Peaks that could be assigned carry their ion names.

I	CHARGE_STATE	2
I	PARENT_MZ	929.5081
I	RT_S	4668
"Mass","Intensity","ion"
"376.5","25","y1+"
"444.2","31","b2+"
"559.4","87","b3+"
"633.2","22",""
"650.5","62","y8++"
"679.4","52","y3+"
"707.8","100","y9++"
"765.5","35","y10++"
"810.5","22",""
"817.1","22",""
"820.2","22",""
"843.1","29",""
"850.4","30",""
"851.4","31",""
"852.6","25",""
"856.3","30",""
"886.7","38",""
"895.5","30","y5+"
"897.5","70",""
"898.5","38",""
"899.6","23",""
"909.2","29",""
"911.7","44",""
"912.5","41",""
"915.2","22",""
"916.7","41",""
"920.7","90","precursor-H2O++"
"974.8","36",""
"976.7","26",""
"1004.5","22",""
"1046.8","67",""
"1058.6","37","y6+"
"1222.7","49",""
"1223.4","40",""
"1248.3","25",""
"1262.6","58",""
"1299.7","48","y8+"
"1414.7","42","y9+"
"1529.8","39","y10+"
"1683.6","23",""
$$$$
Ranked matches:
  [+229.1629]-VDDQIYSEFRK[+229.1629] (99%)
PTMs: a TMT 6/10/11-plex tag on the N-terminus and a TMT 6/10/11-plex tag on K11; Chemical formula: C78[13C]8H134N18[15N]2O25; Theoretical neutral mass: 1857.0038 Da; Precursor mass error: -1.2 ppm; Explained intensity: 42%; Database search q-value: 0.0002; From protein: Protein PBDC1 (PBDC1, Q9BVG4); Location: 67-77; Species: Homo sapiens; Precursor neutral mass: 1857.002 Da

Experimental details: The sample material stems from Homo sapiens. Sample conditions: fraction: 2. The digestion used trypsin. MS/MS on Orbitrap Fusion Lumos, fragmentation by CID. Expect fragment mass errors of up to 0.5 m/z.